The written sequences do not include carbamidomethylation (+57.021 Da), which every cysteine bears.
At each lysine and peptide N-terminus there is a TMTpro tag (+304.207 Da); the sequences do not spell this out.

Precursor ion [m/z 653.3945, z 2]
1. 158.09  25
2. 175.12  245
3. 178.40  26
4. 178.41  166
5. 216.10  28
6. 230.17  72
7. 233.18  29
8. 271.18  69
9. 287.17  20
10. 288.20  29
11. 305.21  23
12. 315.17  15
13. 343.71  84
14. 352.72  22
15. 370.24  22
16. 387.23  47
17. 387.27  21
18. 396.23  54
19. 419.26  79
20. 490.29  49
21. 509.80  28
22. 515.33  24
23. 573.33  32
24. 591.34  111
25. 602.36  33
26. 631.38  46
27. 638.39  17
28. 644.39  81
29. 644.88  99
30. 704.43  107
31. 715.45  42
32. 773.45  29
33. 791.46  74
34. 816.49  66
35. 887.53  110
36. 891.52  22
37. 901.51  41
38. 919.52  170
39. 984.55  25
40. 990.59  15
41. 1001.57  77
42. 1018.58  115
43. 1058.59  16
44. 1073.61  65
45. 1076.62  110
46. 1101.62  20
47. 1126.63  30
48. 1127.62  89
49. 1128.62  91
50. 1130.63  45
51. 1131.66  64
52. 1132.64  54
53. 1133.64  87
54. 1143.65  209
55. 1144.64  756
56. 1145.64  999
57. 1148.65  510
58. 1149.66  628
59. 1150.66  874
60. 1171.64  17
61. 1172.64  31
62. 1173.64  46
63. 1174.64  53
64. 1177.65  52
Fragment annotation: y1 175.12, y2 288.20, y3 387.27, y4 515.33, y5 602.36, y6 715.45, y7 816.49, y8 887.53, b1 419.26, b2 490.29, b3 591.34, b4 704.43, b5 791.46, b6 919.52, b7 1018.58, y1-NH3 158.09, y2-NH3 271.18, y3-NH3 370.24, b3-H2O 573.33, b5-H2O 773.45, b6-H2O 901.51, a6 891.52, a7 990.59, p-H2O 2+ 644.39, p-NH3 2+ 644.88, internal SQV 315.17, whole tag 305.21
ID: NATLSQVLR
Assignment confidence: 0.99
Formula: C50[13C]7H101N15[15N]2O17
Theoretical neutral mass: 1304.7737 Da
Cleavages seen: 8 of 8
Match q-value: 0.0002
Protein: Protein FAM114A2 (FAM114A2, Q9NRY5)
Protein positions: 205-213
Protein's organism: Homo sapiens
Neutral mass: 1304.774 Da

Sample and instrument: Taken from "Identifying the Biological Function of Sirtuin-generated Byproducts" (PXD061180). Sample from Homo sapiens. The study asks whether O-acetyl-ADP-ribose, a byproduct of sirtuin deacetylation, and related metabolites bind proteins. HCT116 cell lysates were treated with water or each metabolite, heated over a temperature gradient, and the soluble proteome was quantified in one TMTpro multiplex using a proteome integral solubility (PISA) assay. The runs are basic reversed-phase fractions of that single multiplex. Conditions of this sample: strain: HCT116; material: cell lysate; extract: soluble fraction after 48-58 °C heat gradient; multiplexed treatments: water control, O-acetyl-ADP-ribose, ADP-ribose, nicotinamide, NAD, AMP (1 mM each). Enzyme used for proteolysis: trypsin. The instrument was Orbitrap Fusion Lumos, and the fragmentation method was HCD.